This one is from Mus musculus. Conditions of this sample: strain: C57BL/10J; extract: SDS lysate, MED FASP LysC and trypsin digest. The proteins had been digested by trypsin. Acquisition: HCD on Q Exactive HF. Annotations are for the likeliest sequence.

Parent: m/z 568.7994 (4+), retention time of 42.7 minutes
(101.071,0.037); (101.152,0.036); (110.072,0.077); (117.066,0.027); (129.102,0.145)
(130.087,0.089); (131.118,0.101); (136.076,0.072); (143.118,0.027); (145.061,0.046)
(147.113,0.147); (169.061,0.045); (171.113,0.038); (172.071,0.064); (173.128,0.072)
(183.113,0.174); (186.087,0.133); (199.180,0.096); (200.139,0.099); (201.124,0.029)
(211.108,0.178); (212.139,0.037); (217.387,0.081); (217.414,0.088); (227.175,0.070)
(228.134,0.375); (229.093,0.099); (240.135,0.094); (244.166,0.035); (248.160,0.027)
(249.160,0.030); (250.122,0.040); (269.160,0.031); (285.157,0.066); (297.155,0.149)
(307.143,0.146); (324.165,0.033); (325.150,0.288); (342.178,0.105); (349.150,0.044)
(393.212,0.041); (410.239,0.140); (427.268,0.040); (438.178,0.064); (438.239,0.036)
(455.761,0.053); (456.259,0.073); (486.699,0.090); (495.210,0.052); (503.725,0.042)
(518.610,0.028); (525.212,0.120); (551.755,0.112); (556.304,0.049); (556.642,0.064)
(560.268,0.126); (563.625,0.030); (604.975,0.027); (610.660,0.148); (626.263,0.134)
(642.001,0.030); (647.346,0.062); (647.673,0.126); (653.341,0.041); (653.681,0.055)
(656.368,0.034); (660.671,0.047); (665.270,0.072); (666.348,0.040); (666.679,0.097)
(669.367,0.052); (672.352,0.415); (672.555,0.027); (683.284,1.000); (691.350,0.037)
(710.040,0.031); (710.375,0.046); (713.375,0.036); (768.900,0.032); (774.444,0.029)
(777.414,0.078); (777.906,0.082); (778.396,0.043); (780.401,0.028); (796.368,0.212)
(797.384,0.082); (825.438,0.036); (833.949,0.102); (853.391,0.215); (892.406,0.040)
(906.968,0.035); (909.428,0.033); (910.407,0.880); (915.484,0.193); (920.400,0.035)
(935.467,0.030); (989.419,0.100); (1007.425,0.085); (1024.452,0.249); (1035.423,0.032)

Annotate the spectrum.
- y1, 147.113
- y2, 248.160
- y7, 774.444
- y8++, 456.259
- y13++, 713.375
- y14++, 777.414
- y14+++, 518.610
- y15++, 833.949
- y15+++, 556.304
- y16++, 915.484
- y16+++, 610.660
- y17+++, 653.341
- y18+++, 672.352
- y19+++, 710.040
- b2, 145.061
- y1-H2O, 129.102
- y1-NH3, 130.087
- y12-NH3++, 647.346
- y14-NH3++, 768.900
- y15-NH3++, 825.438
- y16-NH3++, 906.968
- b3-H2O, 240.135
- b4-H2O, 297.155
- a2, 117.066
- GQY internal, 349.150
- immonium Q, 101.071
- immonium H, 110.072
- immonium Y, 136.076
- y15+++ 13C, 556.642
- y17+++ 13C, 653.681
- y19+++ 13C, 710.375

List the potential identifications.
GSIGQYIQDRSVGHSRVPSTK
Estimated probability: 0.99
Could also be: nothing close
Probably co-isolated: LNGGLGTSMGCK (2+, m/z 569.27): b2 228.134, y2 250.122, b3 285.157, y3 307.143, b4 342.178, y5 525.212, y6 626.263, y7 683.284, y8 796.368, y9 853.391, y10 910.407, y11 1024.452